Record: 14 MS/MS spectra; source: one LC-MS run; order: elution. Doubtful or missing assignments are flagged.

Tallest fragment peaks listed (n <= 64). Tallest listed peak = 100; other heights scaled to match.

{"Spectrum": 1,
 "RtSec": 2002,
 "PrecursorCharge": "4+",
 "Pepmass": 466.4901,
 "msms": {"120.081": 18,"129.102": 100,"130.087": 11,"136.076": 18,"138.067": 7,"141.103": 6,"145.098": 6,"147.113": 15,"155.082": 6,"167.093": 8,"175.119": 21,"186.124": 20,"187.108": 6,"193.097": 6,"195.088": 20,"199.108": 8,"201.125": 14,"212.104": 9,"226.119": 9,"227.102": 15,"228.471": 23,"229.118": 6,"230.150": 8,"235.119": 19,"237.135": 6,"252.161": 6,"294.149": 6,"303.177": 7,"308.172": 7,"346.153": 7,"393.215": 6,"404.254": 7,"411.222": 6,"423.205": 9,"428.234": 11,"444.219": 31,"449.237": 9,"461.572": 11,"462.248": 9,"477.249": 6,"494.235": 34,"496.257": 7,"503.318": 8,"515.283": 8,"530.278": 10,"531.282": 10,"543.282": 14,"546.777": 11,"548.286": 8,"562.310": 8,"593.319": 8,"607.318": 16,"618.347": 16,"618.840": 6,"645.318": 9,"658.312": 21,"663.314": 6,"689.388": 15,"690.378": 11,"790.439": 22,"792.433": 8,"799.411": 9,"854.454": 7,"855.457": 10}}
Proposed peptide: RETGVDLTKDNM[Oxidation]ALQR (90%)
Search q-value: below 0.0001; Organism: Homo sapiens
Marked peaks: y1 (175.119), y2 (303.177), y8++ (496.257), y9++ (546.777), b4 (444.219), b5 (543.282), b6 (658.312), y7-H2O++ (423.205)

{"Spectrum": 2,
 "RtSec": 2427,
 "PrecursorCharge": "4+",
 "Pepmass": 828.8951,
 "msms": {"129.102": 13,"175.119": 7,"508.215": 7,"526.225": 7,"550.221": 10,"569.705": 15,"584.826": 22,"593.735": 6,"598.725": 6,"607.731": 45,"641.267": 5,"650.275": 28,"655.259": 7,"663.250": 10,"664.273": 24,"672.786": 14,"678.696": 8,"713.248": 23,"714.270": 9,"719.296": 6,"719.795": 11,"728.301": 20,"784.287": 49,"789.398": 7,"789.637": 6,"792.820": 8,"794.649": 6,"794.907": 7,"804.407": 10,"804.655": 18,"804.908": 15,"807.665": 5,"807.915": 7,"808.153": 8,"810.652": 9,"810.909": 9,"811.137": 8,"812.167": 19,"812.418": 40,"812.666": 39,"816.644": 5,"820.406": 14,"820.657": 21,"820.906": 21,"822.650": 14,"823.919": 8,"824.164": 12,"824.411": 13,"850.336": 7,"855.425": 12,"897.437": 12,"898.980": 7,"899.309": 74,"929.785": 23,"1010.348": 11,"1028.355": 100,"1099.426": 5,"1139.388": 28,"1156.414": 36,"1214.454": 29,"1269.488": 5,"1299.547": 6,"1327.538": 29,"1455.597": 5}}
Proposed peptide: SEHTAPPPEEPTDKSPEAEDPLGVERTPSGR (60%); alternatively something unlisted (40%)
Marked peaks: y1 (175.119), y11++ (584.826), y16++ (855.425), y25+++ (897.437), y26+++ (929.785), b5 (526.225), b5-H2O (508.215)

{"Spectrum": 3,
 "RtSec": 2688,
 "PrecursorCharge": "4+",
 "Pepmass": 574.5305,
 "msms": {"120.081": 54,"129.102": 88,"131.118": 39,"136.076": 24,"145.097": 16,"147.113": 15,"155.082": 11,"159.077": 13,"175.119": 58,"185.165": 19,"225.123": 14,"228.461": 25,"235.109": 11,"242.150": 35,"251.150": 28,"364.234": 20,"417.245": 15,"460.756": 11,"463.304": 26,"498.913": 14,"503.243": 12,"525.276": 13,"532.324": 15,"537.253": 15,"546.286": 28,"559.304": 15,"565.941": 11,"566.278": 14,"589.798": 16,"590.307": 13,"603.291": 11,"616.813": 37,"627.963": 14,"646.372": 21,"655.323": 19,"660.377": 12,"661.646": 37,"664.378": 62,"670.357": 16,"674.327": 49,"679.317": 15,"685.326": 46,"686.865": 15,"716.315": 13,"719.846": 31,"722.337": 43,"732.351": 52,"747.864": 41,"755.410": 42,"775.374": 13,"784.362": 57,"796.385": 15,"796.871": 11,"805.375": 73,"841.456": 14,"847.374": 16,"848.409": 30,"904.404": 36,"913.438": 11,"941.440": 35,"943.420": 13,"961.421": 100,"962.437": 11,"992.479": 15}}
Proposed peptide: LQATGEKEEMEELQAYNRR (99%)
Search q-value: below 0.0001; Organism: Homo sapiens
Marked peaks: y1 (175.119), y7++ (460.756), y8++ (525.276), y9++ (589.798), y10++ (655.323), y11++ (719.846), y12++ (784.362), y13++ (848.409), y13+++ (565.941), y15++ (941.440), y15+++ (627.963), y16+++ (661.646), y17+++ (685.326), b2 (242.150), b2-NH3 (225.123), imm(Y) (136.076), y13+++ isotope (566.278)

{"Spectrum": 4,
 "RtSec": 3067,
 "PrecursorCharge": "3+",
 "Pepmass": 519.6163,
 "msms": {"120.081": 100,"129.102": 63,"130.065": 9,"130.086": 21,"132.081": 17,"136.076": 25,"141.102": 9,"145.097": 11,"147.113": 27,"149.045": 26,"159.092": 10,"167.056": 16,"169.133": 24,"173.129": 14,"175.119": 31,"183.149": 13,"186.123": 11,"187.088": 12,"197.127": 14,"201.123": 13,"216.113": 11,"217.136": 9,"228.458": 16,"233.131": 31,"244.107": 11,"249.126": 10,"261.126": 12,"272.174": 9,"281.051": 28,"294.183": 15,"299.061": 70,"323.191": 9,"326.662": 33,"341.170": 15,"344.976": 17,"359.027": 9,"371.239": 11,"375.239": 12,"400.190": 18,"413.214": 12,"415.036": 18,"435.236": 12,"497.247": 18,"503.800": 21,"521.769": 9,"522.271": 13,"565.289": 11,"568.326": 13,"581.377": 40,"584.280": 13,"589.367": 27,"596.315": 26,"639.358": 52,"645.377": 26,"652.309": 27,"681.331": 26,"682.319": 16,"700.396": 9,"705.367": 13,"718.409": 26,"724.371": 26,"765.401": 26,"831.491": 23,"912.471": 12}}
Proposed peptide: TAHRADLFPILM[Oxidation]R (90%)
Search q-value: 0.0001; Organism: Homo sapiens
Marked peaks: y1 (175.119), y3 (435.236), y5 (645.377), y5++ (323.191), b6++ (326.662), b7 (765.401), b8 (912.471), y3-CH4SO (371.239), y5-CH4SO (581.377), a2 (145.097), imm(F) (120.081)

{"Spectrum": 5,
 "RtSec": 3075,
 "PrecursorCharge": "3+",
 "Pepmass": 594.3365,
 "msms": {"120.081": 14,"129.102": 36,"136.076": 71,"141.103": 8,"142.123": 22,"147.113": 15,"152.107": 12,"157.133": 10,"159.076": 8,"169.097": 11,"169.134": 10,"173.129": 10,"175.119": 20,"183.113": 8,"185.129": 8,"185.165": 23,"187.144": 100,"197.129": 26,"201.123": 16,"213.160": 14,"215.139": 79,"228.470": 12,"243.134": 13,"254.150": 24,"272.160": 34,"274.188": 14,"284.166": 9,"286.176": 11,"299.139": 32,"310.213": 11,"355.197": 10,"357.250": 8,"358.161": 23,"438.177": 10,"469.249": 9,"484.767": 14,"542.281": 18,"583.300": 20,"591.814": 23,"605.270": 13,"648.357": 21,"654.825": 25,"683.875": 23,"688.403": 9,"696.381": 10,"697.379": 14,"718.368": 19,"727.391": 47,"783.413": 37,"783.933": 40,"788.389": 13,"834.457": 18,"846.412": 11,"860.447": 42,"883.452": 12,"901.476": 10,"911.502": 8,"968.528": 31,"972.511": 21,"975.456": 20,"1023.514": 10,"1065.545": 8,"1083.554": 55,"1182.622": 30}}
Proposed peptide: LTLSALVDGKSINAGGHK (99%)
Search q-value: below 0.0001; Organism: Homo sapiens
Marked peaks: y1 (147.113), y5 (469.249), y6 (583.300), y7 (696.381), y8 (783.413), y9 (911.502), y10 (968.528), y10++ (484.767), y11 (1083.554), y11++ (542.281), y12 (1182.622), y12++ (591.814), y13++ (648.357), y14++ (683.875), y15++ (727.391), y16++ (783.933), y17++ (834.457), b2 (215.139), y1-H2O (129.102), y11-H2O (1065.545), b2-H2O (197.129), b3-H2O (310.213), a2 (187.144), int AL-CO (157.133), int SA (159.076), int LS-CO (173.129), int LS-H2O (183.113), int AL (185.129), int LV-CO (185.165), int LS (201.123), int LV (213.160), int LSA-H2O (254.150), int LSA (272.160)
Probable second peptide in the scan: TIALNGVEDVR, 2+, precursor 593.83. Ions: y1 (175.119), y2 (274.188), b3 (286.176), y7 (788.389), y8 (901.476), y9 (972.511)

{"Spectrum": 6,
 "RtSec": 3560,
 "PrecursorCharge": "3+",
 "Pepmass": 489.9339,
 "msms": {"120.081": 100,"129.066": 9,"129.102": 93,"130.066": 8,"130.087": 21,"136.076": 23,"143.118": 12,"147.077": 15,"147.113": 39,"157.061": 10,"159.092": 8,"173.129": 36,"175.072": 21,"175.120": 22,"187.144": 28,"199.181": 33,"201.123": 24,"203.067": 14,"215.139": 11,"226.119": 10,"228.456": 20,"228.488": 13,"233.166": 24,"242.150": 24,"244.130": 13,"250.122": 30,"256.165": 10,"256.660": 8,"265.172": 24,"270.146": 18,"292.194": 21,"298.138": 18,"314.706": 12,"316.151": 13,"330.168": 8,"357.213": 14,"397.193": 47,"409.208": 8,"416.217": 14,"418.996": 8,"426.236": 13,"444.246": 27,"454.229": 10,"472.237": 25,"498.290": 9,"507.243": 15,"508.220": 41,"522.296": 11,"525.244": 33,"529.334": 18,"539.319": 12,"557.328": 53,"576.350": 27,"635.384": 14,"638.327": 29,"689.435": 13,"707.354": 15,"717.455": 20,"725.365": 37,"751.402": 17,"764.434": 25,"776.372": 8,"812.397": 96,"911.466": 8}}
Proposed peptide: LKDSLVSSLQFCK (99%)
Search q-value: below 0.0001; Organism: Homo sapiens
Marked peaks: y1 (147.113), y2 (250.122), y3 (397.193), y4 (525.244), y5 (638.327), y6 (725.365), y7 (812.397), y8 (911.466), b3 (357.213), b4 (444.246), b5 (557.328), y1-H2O (129.102), y1-NH3 (130.087), y4-NH3 (508.220), y6-H2O (707.354), b4-H2O (426.236), b5-H2O (539.319), a5 (529.334), int SS-CO (147.077), int SS-H2O (157.061), int SL-CO (173.129), int SS (175.072), int SL (201.123), int DS (203.067), int LQ (242.150), int KD (244.130), int DSL-H2O (298.138), int DSL (316.151), int SSLQ (416.217), imm(F) (120.081)

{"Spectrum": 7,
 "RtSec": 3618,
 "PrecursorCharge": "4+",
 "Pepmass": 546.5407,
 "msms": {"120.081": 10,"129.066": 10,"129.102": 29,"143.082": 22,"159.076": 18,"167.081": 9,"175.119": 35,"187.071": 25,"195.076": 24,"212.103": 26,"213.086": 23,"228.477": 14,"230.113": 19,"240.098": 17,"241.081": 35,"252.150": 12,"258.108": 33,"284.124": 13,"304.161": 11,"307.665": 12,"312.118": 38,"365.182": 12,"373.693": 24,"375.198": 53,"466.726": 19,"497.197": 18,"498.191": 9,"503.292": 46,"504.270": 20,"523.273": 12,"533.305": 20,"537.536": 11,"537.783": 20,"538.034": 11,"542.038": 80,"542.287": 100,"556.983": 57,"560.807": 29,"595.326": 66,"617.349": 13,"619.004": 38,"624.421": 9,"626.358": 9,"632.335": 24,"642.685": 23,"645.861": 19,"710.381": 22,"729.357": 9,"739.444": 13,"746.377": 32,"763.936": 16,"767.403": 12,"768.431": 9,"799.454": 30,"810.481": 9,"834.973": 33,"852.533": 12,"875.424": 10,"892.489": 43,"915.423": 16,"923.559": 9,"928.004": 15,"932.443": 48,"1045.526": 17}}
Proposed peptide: QEAADAALRVLIGENEKAER (99%)
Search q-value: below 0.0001; Organism: Homo sapiens
Marked peaks: y1 (175.119), y2 (304.161), y3 (375.198), y4 (503.292), y4++ (252.150), y5 (632.335), y6 (746.377), y6++ (373.693), y7 (875.424), y8 (932.443), y8++ (466.726), y9 (1045.526), y13++ (763.936), y14++ (799.454), y14+++ (533.305), y15++ (834.973), y15+++ (556.983), y16++ (892.489), y16+++ (595.326), y17++ (928.004), y17+++ (619.004), y18+++ (642.685), b2 (258.108), b12++ (626.358), y5-H2O++ (307.665), y6-NH3 (729.357), y6-NH3++ (365.182), y8-NH3 (915.423), b2-H2O (240.098), b2-NH3 (241.081), b3-NH3 (312.118), b5-H2O (497.197), b10-H2O++ (504.270), b11-H2O++ (560.807), b12-H2O++ (617.349), b13-H2O++ (645.861), b14-H2O++ (710.381), b15-H2O++ (767.403), a2 (230.113), prec-H2O++++ (542.038), prec-NH3++++ (542.287), int AA (143.082), int AD-CO (159.076), int AD (187.071)

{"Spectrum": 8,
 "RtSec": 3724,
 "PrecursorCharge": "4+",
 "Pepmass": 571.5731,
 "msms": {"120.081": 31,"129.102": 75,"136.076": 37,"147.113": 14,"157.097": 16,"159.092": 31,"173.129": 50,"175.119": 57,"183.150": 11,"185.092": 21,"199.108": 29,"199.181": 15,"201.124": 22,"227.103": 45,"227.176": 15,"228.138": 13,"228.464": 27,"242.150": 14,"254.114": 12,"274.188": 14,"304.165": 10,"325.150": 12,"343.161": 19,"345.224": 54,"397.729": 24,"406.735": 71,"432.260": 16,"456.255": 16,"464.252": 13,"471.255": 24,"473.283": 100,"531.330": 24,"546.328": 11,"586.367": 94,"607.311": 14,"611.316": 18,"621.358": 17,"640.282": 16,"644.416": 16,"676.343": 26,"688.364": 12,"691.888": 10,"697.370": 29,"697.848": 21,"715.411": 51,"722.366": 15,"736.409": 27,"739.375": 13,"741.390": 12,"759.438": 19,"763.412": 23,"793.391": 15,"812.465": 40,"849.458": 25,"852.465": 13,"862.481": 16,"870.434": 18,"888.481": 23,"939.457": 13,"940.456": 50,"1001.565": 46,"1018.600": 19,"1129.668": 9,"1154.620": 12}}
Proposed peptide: KFGVVLDEIKPSSAPELQAVR (99%)
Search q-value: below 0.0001; Organism: Homo sapiens
Marked peaks: y1 (175.119), y2 (274.188), y3 (345.224), y4 (473.283), y5 (586.367), y6 (715.411), y7 (812.465), y7++ (406.735), y11 (1154.620), b4 (432.260), b5 (531.330), b6 (644.416), b7 (759.438), b8 (888.481), b9 (1001.565), b10 (1129.668), b14++ (736.409), b16++ (849.458), y4-NH3 (456.255), y7-H2O++ (397.729), b13-H2O++ (691.888), int GV-CO (129.102), int GV (157.097), int PS (185.092), int PE-CO (199.108), int PE (227.103), int LQ (242.150), int FGV (304.165), int PSSA (343.161), imm(F) (120.081)
Probable second peptide in the scan: LLHDQVGVIQFGPYK, 3+, precursor 571.98. Ions: y1 (147.113), b2 (227.176), y4 (464.252), y5 (611.316), y6 (739.375), b7 (763.412), y7 (852.465), b8 (862.481)

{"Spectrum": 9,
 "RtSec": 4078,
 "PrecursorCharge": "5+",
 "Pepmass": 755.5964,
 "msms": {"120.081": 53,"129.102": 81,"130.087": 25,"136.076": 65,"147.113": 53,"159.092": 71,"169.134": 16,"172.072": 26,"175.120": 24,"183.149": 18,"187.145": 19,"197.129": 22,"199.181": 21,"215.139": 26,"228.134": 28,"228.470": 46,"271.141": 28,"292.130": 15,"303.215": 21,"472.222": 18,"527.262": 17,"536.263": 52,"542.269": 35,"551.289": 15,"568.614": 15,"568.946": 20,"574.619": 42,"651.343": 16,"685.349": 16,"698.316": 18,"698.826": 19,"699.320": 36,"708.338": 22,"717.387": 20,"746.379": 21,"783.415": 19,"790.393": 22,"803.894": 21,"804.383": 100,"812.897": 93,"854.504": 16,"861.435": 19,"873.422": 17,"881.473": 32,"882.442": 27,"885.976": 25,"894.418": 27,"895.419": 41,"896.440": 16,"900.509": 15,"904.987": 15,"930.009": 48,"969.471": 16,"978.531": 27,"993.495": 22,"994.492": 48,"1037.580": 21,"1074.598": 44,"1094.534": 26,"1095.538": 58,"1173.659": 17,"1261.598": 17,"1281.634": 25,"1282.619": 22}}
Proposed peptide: QYISSHNSVFNHPLPPPPPVTYQVGYGHLSTLVK (90%)
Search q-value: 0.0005; Organism: Homo sapiens
Marked peaks: y1 (147.113), y8 (854.504), y10 (1074.598), y11 (1173.659), y14++ (783.415), y16++ (881.473), y17++ (930.009), y18++ (978.531), y20+++ (717.387), b2 (292.130), b12+++ (472.222), b14++ (812.897), b14+++ (542.269), b15++ (861.435), b15+++ (574.619), y1-H2O (129.102), y1-NH3 (130.087), b6-H2O (698.316), b6-NH3 (699.320), b12-H2O++ (698.826), b14-H2O++ (803.894), b14-NH3++ (804.383), int PV-CO (169.134), int TL-CO (187.145), int PV (197.129), int TL (215.139), int QV (228.134), imm(F) (120.081), imm(Y) (136.076)

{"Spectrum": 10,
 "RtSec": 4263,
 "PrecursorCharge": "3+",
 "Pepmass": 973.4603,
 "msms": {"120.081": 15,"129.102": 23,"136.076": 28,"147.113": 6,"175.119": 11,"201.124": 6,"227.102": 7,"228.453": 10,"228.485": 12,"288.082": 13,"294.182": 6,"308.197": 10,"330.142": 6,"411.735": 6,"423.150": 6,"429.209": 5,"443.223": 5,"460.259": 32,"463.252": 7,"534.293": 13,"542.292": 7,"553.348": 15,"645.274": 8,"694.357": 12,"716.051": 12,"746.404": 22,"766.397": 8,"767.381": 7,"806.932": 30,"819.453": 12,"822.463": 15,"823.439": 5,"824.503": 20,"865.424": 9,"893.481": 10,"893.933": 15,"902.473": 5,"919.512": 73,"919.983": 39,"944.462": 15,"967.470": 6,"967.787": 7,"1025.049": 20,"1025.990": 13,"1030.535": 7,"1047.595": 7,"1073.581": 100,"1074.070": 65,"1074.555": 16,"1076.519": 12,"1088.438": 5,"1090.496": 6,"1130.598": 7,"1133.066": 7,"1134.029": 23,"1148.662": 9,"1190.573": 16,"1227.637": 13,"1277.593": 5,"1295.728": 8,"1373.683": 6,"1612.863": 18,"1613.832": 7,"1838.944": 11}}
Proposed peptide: ATAGDTHLGGEDFDNRLVNHFVEEFK (60%); alternatively something unlisted (40%)
Marked peaks: y1 (147.113), y2 (294.182), y12++ (766.397), y18++ (1076.519), y19++ (1133.066), y24++ (1373.683), b8 (767.381), y1-H2O (129.102), prec-H2O+++ (967.470), prec-NH3+++ (967.787), imm(F) (120.081)

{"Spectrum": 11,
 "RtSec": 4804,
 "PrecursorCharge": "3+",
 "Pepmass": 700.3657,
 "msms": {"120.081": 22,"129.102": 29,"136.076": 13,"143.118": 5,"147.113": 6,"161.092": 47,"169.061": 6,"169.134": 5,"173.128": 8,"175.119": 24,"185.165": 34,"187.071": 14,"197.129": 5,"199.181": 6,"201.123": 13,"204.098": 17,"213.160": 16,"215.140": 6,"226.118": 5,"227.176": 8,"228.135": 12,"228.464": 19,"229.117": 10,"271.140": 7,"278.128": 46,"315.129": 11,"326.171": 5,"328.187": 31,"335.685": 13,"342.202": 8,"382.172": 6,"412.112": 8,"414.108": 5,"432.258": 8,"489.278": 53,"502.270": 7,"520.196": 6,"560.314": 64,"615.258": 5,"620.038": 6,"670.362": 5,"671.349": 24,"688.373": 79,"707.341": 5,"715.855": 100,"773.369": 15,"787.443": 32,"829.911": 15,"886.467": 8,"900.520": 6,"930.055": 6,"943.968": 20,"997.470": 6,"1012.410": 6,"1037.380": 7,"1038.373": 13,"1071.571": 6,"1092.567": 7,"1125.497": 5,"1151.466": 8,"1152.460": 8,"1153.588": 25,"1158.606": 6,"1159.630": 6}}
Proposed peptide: VLDLLDPASGDLVIREDCR (90%)
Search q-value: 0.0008; Organism: Homo sapiens
Marked peaks: y1 (175.119), y2 (278.128), y8++ (502.270), y13++ (715.855), y14++ (773.369), y15++ (829.911), y17++ (943.968), b2 (213.160), b3 (328.187), y13-NH3++ (707.341), a2 (185.165), int LDP (326.171), int LDL (342.202)

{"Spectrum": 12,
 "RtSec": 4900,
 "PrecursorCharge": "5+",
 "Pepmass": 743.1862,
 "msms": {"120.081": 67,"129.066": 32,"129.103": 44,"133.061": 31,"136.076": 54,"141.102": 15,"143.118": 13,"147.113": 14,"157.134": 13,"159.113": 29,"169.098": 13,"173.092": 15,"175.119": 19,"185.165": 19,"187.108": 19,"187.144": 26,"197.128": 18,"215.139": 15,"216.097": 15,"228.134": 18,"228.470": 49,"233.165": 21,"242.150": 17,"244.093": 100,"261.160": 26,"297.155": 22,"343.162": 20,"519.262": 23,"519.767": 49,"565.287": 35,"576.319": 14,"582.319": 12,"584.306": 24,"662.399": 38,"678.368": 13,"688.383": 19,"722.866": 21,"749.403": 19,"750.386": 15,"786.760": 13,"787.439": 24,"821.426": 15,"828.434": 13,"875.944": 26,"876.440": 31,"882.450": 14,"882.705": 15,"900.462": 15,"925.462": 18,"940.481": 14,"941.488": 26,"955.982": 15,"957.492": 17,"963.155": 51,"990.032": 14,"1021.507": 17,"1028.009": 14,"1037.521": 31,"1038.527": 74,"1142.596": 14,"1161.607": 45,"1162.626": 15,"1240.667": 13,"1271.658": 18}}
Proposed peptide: AGLPAQTALPCDICGPILKDILHLDEHQGTHHGLK (60%); alternatively something unlisted (40%)
Marked peaks: y1 (147.113), y3++ (159.113), y7 (749.403), y16++ (925.462), y21+++ (786.760), b2 (129.066), b3 (242.150), y1-H2O (129.103)

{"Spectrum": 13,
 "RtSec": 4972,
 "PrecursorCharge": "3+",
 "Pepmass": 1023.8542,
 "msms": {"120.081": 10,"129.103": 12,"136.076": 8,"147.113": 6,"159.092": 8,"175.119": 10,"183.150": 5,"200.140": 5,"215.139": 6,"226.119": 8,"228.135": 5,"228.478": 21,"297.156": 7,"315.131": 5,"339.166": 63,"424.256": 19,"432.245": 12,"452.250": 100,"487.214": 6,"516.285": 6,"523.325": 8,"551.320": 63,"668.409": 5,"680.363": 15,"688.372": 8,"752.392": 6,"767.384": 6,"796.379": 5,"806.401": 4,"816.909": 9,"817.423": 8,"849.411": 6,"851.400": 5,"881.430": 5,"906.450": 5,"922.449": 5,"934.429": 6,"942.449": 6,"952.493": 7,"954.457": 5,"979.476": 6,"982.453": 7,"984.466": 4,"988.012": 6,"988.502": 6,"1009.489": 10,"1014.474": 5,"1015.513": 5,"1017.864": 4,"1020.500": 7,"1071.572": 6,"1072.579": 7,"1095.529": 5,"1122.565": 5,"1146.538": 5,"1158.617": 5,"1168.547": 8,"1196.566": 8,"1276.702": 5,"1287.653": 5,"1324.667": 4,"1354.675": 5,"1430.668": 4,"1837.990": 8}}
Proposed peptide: LLGREVPEHITEEELKTLMECVSNTAK (90%)
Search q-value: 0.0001; Organism: Homo sapiens
Marked peaks: y1 (147.113), y8 (851.400), y9 (982.453), y10 (1095.529), y11 (1196.566), y12 (1324.667), b6 (668.409), b9++ (516.285), b13++ (752.392), b14++ (816.909), b17++ (988.012), y1-H2O (129.103), y2-H2O (200.140), y17-H2O++ (954.457), b5-H2O (551.320), prec-H2O+++ (1017.864)

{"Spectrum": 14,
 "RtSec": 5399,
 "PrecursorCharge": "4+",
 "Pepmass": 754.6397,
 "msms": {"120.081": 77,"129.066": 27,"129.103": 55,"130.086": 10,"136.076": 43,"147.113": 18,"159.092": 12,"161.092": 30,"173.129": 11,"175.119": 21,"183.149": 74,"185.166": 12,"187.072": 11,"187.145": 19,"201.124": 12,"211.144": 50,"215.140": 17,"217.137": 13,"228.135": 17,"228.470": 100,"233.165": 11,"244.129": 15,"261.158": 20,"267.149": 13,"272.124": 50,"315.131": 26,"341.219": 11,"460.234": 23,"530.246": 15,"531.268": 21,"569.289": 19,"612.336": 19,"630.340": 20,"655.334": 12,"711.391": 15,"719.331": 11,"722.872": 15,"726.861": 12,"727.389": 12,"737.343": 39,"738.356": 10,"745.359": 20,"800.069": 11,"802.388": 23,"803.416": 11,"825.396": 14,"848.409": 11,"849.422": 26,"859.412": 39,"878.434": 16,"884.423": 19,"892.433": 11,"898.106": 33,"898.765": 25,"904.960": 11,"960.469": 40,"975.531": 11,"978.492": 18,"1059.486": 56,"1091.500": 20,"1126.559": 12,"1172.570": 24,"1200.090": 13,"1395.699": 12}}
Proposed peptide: LPIFFFGTHETAFLGPKDIFPYSENK (90%)
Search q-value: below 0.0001; Organism: Homo sapiens
Marked peaks: y1 (147.113), y2 (261.158), y6 (737.343), y7 (884.423), y17++ (978.492), y21+++ (800.069), y23+++ (898.106), b2 (211.144), b19+++ (711.391), y1-H2O (129.103), y1-NH3 (130.086), y2-NH3 (244.129), y6-H2O (719.331), y16-H2O++ (904.960), a2 (183.149), imm(F) (120.081), imm(Y) (136.076)

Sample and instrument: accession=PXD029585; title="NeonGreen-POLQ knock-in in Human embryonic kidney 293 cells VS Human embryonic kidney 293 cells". The sample comes from Homo sapiens. The proteins underwent trypsin digestion. Precursors were fragmented using HCD; instrument: Orbitrap Exploris 480.